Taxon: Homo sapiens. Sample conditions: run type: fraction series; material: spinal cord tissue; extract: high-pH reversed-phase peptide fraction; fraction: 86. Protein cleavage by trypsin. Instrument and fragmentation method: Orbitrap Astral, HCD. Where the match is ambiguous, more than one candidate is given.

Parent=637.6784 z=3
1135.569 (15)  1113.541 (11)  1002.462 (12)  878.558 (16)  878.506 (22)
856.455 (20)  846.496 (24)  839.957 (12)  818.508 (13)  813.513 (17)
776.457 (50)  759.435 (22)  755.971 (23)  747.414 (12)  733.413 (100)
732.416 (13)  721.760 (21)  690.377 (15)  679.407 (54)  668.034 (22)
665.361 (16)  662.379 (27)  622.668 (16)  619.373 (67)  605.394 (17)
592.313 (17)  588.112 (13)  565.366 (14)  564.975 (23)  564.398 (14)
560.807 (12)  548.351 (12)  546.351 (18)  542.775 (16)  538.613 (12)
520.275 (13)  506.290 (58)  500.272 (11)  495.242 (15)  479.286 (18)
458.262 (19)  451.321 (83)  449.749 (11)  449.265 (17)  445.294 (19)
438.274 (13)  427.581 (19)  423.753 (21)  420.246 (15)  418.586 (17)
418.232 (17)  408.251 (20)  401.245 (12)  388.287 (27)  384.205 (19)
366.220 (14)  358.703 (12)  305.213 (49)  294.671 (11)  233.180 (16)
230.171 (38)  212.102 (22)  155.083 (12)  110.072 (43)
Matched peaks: y1 +K(+304.21) (451.32); y2 +N (565.37); y3 +N (679.41); y4 +P (776.46); b2 +(+304.21)-GS (449.27); b3 +G (506.29); b4 +L (619.37); b5 +N (733.41); b6 +L (846.50); b8 +C(+57.02)E (1135.57); y3-NH3 (662.38); y4-NH3 (759.44); a6 (818.51); cleaved tag (305.21)
Ranked matches:
1. (+304.21)-GSGLNLC(+57.02)EPNNK(+304.21), probability 99%
PTMs: a TMTpro tag on the N-terminus, carbamidomethylation on C7 and a TMTpro tag on K12
Molecular formula: C68[13C]14H137N19[15N]4O26S
Monoisotopic mass: 1910.0177 Da
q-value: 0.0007
Source protein: Serotransferrin (TF, P02787)
Protein positions: 519-530
Species: Homo sapiens
Neutral mass: 1910.013 Da
Specificity: one end was not made by the enzyme
Order taken from the database: G1-S2, C7-E8